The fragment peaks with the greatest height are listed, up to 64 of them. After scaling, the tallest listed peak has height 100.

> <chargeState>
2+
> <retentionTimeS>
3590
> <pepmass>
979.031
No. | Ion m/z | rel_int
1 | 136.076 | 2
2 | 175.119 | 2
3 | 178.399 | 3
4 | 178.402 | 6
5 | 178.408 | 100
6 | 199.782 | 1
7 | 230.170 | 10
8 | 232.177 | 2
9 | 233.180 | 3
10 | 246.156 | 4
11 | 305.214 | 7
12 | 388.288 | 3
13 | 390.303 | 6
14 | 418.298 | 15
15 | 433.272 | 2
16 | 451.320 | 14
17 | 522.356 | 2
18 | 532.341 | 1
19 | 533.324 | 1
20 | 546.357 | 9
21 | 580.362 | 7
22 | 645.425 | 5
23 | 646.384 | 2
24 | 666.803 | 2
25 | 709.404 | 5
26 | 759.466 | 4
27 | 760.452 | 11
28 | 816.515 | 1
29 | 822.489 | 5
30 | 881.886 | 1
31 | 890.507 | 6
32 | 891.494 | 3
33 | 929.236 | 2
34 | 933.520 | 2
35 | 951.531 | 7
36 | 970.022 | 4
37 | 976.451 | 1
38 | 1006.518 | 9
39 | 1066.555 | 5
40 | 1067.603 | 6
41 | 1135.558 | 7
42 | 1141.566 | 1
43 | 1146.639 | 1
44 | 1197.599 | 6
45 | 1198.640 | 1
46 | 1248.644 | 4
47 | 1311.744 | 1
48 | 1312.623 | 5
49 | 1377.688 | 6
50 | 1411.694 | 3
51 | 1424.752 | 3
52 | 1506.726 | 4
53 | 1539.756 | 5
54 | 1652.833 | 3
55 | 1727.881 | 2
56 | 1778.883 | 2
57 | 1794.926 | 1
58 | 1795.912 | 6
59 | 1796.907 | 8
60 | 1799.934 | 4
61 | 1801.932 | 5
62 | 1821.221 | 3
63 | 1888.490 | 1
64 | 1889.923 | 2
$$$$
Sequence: [TMTpro]-LQVDMDELEEK[TMTpro] 99%
PTMs: a TMTpro tag on the N-terminus and a TMTpro tag on K11
Elemental formula: C72[13C]14H143N15[15N]4O29S
Theoretical neutral mass: 1956.0371 Da
Bond coverage: 10 of 10
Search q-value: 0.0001
From protein: TATA element modulatory factor (TMF1, P82094)
Residues: 642-652
Protein's organism: Homo sapiens
Measured neutral mass: 1956.047 Da
Fragment ions: 418.298 [b1], 451.320 [y1], 760.452 [b4], 546.357 [b2], 1006.518 [b6], 1135.558 [b7], 305.214 [tag ion], 580.362 [y2], 951.531 [y5], 390.303 [a1], 1197.599 [y7], 1377.688 [b9], 709.404 [y3], 645.425 [b3], 1539.756 [y10], 1312.623 [y8], 822.489 [y4], 1066.555 [y6], 1248.644 [b8], 970.022 [p-H2O++], 1506.726 [b10], 1411.694 [y9], 891.494 [b5], 933.520 [y5-H2O]

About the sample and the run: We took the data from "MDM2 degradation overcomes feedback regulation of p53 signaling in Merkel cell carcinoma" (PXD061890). Source species: Homo sapiens. Digestion of the proteins employed trypsin. Mass spectrometer: Orbitrap Fusion Lumos. Fragmentation method: HCD.